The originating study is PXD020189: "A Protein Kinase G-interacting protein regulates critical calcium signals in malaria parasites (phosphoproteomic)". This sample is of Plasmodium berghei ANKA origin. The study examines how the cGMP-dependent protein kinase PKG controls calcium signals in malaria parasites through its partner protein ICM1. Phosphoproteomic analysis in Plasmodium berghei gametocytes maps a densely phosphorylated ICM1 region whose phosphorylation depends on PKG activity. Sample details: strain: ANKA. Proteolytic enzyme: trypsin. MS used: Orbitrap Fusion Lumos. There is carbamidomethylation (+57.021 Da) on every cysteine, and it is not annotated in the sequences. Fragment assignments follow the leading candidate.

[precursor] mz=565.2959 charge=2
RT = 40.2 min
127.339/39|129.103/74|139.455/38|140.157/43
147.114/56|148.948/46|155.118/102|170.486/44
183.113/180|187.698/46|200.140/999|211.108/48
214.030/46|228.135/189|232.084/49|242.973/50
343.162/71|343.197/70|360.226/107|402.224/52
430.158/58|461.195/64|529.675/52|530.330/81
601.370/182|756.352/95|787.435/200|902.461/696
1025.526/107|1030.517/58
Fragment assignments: y1 +K = 147.11; y3 +NV = 360.23; y5 +GI = 530.33; y6 +A = 601.37; y8 +GE = 787.44; y9 +D = 902.46; b2 +NI = 228.14; b3 +D = 343.16; y1-H2O = 129.10; y3-NH3 = 343.20; b2-NH3 = 211.11; a2 = 200.14
Peptide: NIDGEAGINVK
Reliability: very high, 99%
PTMs: none
Elemental formula: C47H80N14O18
Monoisotopic mass: 1128.5775 Da
Error: -0.2 ppm
Explained intensity: 70%
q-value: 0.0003
Source protein: Uncharacterized protein (PBANKA_1358300, A0A509AQV3)
Species: Plasmodium berghei
Measured neutral mass: 1128.577 Da